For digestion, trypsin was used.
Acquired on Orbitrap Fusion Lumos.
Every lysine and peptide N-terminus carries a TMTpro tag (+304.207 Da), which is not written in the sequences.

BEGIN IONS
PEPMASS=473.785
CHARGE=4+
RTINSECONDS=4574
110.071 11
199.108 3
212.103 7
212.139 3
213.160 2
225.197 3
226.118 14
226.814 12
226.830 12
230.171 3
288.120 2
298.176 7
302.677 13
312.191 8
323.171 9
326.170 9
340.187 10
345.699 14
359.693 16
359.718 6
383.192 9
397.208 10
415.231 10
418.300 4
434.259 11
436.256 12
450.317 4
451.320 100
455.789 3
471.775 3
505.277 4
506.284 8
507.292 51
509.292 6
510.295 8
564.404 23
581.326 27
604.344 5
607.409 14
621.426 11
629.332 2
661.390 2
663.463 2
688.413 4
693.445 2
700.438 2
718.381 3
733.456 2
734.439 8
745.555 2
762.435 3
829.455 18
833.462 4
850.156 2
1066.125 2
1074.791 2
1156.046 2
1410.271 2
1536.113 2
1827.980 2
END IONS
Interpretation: MAPPQISAEVLK
Assignment confidence: very high
Modifications: only the fixed ones | Monoisotopic mass: 1891.1098 Da | Explained intensity: 40% | Backbone bonds with an ion: 6 of 11 | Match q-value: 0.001 | Precursor neutral mass: 1891.111 Da
Assignments: int(SAE) 288.12 | int(PPQ) 323.17 | b1 436.26 | y1 451.32 | b2 507.29 | y2 564.40 | b3 604.34 | b5 829.46